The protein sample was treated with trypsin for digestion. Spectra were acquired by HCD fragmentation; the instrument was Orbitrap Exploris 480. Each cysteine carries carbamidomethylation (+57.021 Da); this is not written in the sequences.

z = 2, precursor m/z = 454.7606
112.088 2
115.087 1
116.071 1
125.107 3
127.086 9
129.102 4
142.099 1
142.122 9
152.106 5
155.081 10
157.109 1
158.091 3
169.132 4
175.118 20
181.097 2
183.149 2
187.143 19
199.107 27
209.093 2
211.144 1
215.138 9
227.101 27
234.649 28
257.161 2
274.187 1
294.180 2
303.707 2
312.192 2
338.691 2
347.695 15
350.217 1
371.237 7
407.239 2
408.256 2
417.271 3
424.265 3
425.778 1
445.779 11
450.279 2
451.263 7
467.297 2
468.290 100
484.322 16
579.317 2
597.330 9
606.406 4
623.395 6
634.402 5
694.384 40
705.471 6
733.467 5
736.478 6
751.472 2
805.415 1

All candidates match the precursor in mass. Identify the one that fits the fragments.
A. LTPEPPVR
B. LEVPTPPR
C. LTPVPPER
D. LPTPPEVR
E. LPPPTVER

(A)

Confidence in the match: 99%
Fragment ions: 175.118 is y1+, 274.187 is y2+, 371.237 is y3+, 468.290 is y4+, 234.649 is y4++, 597.330 is y5+, 694.384 is y6+, 347.695 is y6++, 215.138 is b2+, 312.192 is b3+, 157.109 is y1-H2O+, 158.091 is y1-NH3+, 257.161 is y2-NH3+, 450.279 is y4-H2O+, 451.263 is y4-NH3+, 579.317 is y5-H2O+, 338.691 is y6-H2O++, 294.180 is b3-H2O+, 187.143 is a2+, 181.097 is int(TP-H2O), 199.107 is int(TP), 209.093 is int(PE-H2O), 227.101 is int(PE), 112.088 is Imm-R-NH3